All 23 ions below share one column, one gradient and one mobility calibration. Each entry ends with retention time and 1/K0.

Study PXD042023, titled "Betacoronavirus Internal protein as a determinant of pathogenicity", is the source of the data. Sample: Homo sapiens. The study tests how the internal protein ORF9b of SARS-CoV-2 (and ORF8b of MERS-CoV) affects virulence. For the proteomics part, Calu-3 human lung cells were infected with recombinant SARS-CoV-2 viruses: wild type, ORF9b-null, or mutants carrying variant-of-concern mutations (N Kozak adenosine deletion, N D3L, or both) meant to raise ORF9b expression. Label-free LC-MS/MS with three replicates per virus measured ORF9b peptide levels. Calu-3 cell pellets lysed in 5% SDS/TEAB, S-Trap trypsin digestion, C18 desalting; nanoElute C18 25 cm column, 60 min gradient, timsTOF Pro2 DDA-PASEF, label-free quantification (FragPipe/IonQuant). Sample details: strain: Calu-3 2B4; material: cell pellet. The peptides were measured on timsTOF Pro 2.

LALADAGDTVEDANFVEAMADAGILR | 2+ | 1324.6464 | 54.9 min | 1.379
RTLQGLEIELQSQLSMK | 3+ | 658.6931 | 43.1 min | 0.944
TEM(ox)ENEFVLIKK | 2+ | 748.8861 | 27.9 min | 1.006
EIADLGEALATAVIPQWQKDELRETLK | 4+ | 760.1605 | 51.4 min | 1.006
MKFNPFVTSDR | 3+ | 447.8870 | 31.8 min | 0.727
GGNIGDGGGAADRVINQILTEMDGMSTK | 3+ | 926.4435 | 53.0 min | 0.990
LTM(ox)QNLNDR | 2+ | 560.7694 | 13.0 min | 0.858
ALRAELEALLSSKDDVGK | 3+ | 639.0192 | 39.7 min | 0.919
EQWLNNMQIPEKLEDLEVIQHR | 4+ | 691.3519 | 46.8 min | 0.919
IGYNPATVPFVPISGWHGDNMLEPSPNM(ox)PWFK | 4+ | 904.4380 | 52.4 min | 1.080
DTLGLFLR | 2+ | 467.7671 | 44.3 min | 0.834
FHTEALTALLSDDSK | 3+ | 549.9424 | 40.5 min | 0.869
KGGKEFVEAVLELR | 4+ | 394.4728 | 38.7 min | 0.750
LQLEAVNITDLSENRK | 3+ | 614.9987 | 38.9 min | 0.891
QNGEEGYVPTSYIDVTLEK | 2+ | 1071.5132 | 43.3 min | 1.207
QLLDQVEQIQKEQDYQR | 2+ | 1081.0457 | 36.4 min | 1.197
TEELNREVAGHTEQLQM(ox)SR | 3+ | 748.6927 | 21.1 min | 0.857
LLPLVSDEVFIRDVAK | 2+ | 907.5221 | 47.5 min | 1.203
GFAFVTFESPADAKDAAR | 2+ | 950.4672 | 40.6 min | 1.205
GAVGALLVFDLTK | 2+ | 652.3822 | 50.5 min | 1.005
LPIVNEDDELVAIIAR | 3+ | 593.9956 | 51.4 min | 0.861
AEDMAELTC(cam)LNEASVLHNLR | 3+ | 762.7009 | 44.3 min | 1.020
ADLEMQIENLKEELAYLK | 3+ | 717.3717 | 51.2 min | 0.922